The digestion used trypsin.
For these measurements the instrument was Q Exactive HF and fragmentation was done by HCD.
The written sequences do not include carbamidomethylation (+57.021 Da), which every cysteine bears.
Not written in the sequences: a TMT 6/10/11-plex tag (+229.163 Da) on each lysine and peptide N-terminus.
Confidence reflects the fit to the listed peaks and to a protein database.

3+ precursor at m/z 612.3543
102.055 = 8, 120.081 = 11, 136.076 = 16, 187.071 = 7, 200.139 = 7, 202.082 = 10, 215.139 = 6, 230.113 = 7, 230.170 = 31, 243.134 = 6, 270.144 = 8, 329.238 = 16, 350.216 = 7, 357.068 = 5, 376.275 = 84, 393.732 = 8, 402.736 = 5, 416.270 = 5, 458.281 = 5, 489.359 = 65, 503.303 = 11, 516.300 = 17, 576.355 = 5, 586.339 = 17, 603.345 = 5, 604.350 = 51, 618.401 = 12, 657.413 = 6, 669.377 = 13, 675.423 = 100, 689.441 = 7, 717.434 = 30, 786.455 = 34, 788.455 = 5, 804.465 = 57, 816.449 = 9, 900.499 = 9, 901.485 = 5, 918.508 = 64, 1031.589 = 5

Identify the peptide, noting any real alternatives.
{"VSSTLSNLEGELK": "secure"}

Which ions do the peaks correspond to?
102.055: immonium E
187.071: int. EG
202.082: int. SN
215.139: int. TL
230.170: cleaved tag
243.134: int. LE
329.238: b1
376.275: y1
393.732: y5-H2O++
402.736: y5++
416.270: b2
489.359: y2
503.303: b3
516.300: y7++
576.355: a4
586.339: b4-H2O
604.350: b4
618.401: y3
657.413: y4-H2O
675.423: y4
689.441: a5
717.434: b5
786.455: b6-H2O
804.465: b6
900.499: b7-H2O
901.485: b7-NH3
918.508: b7
1031.589: b8

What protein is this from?
Arginine kinase (Q9NH48), residues 152 to 164.

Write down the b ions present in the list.
b1, b2, b3, b4, b5, b6, b7 and b8.

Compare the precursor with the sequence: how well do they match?
The m/z should be 612.3557 in theory, so the error is -2.3 ppm.

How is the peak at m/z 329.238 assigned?
What appears at m/z 329.238 is b1, namely the first residue (V), charge 1+.